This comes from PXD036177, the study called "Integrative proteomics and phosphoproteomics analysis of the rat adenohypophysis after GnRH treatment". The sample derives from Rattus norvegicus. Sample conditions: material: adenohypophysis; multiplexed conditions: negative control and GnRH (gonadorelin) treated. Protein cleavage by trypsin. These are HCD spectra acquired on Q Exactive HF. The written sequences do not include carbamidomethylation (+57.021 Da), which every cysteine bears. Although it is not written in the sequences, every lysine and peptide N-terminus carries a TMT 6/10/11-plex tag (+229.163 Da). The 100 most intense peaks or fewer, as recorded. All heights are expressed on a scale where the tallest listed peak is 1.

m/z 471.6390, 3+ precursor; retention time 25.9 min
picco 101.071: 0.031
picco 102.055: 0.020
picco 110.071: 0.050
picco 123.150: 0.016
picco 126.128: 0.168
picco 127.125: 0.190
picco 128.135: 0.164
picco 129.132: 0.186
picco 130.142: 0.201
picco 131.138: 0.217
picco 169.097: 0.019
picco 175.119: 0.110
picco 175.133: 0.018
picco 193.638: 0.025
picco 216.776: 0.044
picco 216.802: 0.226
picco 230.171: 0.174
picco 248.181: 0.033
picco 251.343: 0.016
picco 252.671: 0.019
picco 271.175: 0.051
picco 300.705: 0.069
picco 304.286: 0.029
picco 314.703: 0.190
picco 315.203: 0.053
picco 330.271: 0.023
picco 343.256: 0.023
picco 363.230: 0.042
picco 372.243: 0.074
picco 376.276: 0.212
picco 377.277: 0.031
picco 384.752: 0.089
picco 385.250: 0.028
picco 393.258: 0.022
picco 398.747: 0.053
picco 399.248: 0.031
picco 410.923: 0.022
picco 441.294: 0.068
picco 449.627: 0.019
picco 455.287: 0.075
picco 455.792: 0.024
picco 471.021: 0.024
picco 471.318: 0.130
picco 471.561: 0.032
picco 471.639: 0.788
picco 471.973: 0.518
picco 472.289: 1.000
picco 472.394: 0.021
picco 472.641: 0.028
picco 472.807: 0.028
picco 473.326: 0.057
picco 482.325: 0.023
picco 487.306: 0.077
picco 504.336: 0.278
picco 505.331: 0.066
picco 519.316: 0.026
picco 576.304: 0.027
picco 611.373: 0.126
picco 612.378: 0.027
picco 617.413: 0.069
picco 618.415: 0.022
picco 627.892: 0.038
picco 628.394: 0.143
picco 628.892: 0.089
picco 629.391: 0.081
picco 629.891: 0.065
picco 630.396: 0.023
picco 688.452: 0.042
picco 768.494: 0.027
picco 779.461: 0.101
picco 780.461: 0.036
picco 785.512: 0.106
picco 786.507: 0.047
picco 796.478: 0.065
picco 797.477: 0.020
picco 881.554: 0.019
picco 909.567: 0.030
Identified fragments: 376.276 is y1 +K | 504.336 is y2 +Q | 252.671 is y2++ | 617.413 is y3 +I | 688.452 is y4 +A | 785.512 is y5 +P | 393.258 is y5++ | 193.638 is b1++ +R | 628.394 is b3 +LE | 314.703 is b3++ | 363.230 is b4++ +P | 796.478 is b5 +A | 398.747 is b5++ | 909.567 is b6 +I | 455.287 is b6++ | 519.316 is b7++ +Q | 487.306 is y2-NH3 | 300.705 is y3-NH3++ | 768.494 is y5-NH3 | 384.752 is y5-NH3++ | 482.325 is b2-NH3 | 611.373 is b3-NH3 | 779.461 is b5-NH3 | 471.639 is p+++ | 169.097 is internal PA | 101.071 is imm Q | 102.055 is imm E | 230.171 is cleaved tag | 126.128 is tag reporter | 127.125 is tag reporter | 128.135 is tag reporter | 129.132 is tag reporter | 130.142 is tag reporter | 131.138 is tag reporter | 315.203 is b3++ iso1 | 377.277 is y1 iso1 | 385.250 is y5-NH3++ iso1 | 399.248 is b5++ iso1 | 455.792 is b6++ iso1 | 471.973 is p+++ iso1 | 612.378 is b3-NH3 iso1 | 618.415 is y3 iso1 | 780.461 is b5-NH3 iso1 | 797.477 is b5 iso1
Best hit: RLEPAIQK (0.99)
Mods: only the fixed ones; Monoisotopic mass: 1411.8917 Da; Mass error: +2.5 ppm; Intensity explained: 65%; Cleavages seen: 6 of 7; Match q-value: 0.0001; From protein: Syntaxin-17 (Stx17, Q9Z158); Neutral mass: 1411.895 Da; Residues whose order the peaks leave open: L2-E3